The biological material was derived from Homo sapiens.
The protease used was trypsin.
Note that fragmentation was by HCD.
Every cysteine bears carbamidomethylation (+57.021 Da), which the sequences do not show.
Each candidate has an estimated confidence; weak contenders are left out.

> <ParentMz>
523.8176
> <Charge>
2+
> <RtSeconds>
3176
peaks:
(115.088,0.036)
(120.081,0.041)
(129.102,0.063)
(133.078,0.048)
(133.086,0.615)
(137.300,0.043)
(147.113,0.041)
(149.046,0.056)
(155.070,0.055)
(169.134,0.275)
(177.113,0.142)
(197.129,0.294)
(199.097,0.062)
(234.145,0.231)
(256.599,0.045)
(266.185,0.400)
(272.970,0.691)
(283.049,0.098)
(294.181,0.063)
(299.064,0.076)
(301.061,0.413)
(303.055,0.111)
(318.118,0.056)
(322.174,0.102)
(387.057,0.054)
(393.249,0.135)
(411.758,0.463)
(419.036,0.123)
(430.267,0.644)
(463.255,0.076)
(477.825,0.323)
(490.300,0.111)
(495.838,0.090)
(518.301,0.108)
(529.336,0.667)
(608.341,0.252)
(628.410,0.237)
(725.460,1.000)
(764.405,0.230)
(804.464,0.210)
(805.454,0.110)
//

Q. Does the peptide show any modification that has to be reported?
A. Yes, this peptide carries cyclisation to pyroglutamate on the N-terminus.

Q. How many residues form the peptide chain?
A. It contains 10 residues.

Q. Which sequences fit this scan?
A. [Gln->pyro-Glu]-QLPPVVPVSK (prob. 99%)

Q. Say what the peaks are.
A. 129.10 is y1-18, 147.11 is y1, 197.13 is a2, 234.15 is y2, 294.18 is a3, 322.17 is b3, 393.25 is internal PPVV, 411.76 is y8^2, 430.27 is y4, 490.30 is a5, 518.30 is b5, 529.34 is y5, 628.41 is y6, 725.46 is y7

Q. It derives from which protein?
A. Telethonin (TCAP, O15273), residues 139 to 148.

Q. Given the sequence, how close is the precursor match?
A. By calculation the m/z is 523.8159, which means an error of +3.3 ppm.

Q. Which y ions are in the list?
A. y1, y2, y4, y5, y6, y7 and y8.